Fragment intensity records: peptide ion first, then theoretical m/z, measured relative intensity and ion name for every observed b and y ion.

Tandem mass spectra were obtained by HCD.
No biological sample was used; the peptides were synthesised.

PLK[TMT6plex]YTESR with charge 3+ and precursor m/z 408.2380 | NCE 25
175.119/40 y1
211.144/130 b2
262.151/130 y2
284.705/400 b3^2+
366.236/50 b4^2+
391.194/100 y3
416.760/10 b5^2+
481.281/10 b6^2+
492.241/210 y4
506.785/999 y6^2+
563.327/599 y7^2+
568.402/40 b3
655.305/290 y5

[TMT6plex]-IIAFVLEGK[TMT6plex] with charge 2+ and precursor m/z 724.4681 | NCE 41
343.254/999 b1
376.276/160 y1
433.297/559 y2
456.338/549 b2
527.375/609 b3
562.340/270 y3
674.444/420 b4
675.424/400 y4
773.512/210 b5
774.492/220 y5
886.596/70 b6
921.561/100 y6
992.598/120 y7
1015.639/40 b7
1105.682/80 y8

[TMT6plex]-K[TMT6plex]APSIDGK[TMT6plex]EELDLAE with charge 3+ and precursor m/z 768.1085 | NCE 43
148.060/770 y1
219.098/508 y2
294.218/737 b1^2+
329.736/639 b2^2+
378.263/98 b3^2+
421.779/688 b4^2+
478.321/147 b5^2+
535.834/999 b6^2+
564.345/82 b7^2+
587.428/786 b1
658.465/246 b2
742.974/66 b8^2+
755.518/16 b3
807.495/82 b9^2+
842.550/115 b4
872.016/164 b10^2+
928.558/49 b11^2+
955.634/16 b5
986.072/229 b12^2+
1070.661/229 b6
1127.682/33 b7
1232.657/33 y9

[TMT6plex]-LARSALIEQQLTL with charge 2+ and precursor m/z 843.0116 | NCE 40
132.102/110 y1
233.150/300 y2
343.254/250 b1
414.291/100 b2
421.276/260 b6^2+
477.819/250 b7^2+
542.340/999 b8^2+
570.393/80 b3
606.369/939 b9^2+
670.398/739 b10^2+
726.940/60 b11^2+
728.462/110 b5
841.546/220 b6
954.630/140 b7
1083.672/490 b8
1211.731/290 b9
1339.790/90 b10

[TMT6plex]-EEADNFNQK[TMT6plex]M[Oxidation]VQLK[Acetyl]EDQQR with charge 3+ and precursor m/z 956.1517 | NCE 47
175.119/619 y1
303.178/120 y2
359.213/599 b1
431.236/999 y3
488.255/509 b2
546.263/200 y4
559.292/170 b3
674.319/669 b4
767.899/50 b9^2+
788.362/360 b5
845.411/90 y6
935.431/120 b6
958.495/50 y7
1049.474/90 b7
1086.554/60 y8
1154.581/30 y16^2+
1177.532/60 b8
1185.622/60 y9

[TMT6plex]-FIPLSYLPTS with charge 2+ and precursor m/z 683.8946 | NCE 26
207.098/30 y2
304.150/629 y3
377.239/20 b1
417.234/30 y4
490.323/130 b2
700.460/40 b4
787.492/140 b5
950.555/440 b6
1063.639/999 b7